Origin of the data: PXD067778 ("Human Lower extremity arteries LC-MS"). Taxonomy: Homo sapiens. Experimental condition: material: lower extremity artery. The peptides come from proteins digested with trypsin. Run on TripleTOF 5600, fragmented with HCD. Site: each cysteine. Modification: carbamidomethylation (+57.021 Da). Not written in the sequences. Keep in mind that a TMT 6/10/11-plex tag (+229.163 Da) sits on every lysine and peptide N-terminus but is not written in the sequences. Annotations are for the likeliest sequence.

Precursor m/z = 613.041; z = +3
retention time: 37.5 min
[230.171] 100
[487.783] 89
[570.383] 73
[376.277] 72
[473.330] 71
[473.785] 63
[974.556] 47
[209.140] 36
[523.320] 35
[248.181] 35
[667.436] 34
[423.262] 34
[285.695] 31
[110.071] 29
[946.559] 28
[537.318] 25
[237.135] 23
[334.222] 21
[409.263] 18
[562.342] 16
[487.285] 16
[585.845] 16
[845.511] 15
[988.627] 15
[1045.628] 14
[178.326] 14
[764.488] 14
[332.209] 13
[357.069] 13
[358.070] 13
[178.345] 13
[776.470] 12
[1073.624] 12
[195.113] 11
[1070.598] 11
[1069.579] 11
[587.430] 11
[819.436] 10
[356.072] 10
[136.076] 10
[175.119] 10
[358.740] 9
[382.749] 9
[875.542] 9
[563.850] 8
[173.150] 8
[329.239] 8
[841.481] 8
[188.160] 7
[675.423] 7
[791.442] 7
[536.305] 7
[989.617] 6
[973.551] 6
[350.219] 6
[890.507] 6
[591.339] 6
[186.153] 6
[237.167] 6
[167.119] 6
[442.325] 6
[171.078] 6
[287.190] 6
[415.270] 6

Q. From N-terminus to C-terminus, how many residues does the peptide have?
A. 10 amino acid residues.

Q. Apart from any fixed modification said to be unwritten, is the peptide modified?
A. No, nothing to report.

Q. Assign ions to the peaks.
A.
376.277 y1
473.330 y2
237.167 y2(2+)
570.383 y3
285.695 y3(2+)
667.436 y4
334.222 y4(2+)
764.488 y5
382.749 y5(2+)
587.430 b1
358.740 b2(2+)
845.511 b3
423.262 b3(2+)
974.556 b4
487.783 b4(2+)
1073.624 b5
537.318 b5(2+)
585.845 b6(2+)
946.559 a4
1045.628 a5
167.119 int(PP-CO)
195.113 int(PP)
230.171 tag ion

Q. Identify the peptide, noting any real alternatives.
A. {"KEEEVPPPPK": 0.99}